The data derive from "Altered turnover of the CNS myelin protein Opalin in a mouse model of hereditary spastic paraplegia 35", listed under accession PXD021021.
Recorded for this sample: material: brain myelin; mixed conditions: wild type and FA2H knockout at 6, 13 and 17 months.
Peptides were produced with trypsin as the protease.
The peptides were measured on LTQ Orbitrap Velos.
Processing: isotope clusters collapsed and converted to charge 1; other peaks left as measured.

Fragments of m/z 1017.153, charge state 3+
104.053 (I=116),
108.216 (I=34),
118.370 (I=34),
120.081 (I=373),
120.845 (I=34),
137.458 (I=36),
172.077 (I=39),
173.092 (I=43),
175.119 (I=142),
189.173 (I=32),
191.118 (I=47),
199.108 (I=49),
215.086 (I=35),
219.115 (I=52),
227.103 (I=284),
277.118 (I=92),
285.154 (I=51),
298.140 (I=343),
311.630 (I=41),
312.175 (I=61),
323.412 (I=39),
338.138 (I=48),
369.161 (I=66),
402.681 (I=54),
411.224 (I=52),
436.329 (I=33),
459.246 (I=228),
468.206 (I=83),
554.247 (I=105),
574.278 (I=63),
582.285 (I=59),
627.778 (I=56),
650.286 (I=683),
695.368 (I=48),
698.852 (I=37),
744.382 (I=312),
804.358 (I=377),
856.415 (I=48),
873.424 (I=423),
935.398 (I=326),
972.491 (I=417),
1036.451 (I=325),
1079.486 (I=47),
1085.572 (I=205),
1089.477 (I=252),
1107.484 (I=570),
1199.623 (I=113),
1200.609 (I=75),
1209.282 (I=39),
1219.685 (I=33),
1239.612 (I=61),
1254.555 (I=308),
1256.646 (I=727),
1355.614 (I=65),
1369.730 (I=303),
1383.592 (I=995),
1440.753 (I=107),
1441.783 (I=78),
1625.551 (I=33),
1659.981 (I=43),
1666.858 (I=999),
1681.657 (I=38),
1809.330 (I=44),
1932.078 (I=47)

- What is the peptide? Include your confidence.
  1. (+229.16)-MC(+71.04)DPGMTAFEPEALGNLVEGLDFHR - very high, 99%

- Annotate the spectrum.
  1666.858  y15
1383.592  b10
1256.646  y11
650.286  b3
1107.484  b8
873.424  y7
972.491  y8
804.358  b5
120.081  imm(F)
298.140  internal PEA
935.398  b6
1036.451  b7
744.382  y6
1254.555  b9
1369.730  y12
227.103  internal EP
1089.477  b8-H2O
459.246  y3
1085.572  y9
175.119  y1
104.053  imm(M)
1199.623  y10
1440.753  y13
277.118  internal FE
574.278  y4
1239.612  y11-NH3
312.175  y2
582.285  internal PEALGN
411.224  internal PEAL
219.115  internal AF
285.154  internal LGN
199.108  internal EP-CO
1079.486  a8
191.118  internal AF-CO
173.092  internal TA

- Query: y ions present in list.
  y1, y2, y3, y4, y6, y7, y8, y9, y10, y11, y12, y13 and y15.

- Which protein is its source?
  Calcium/calmodulin-dependent protein kinase type II subunit alpha (Camk2a, P11798), residues 372 to 396.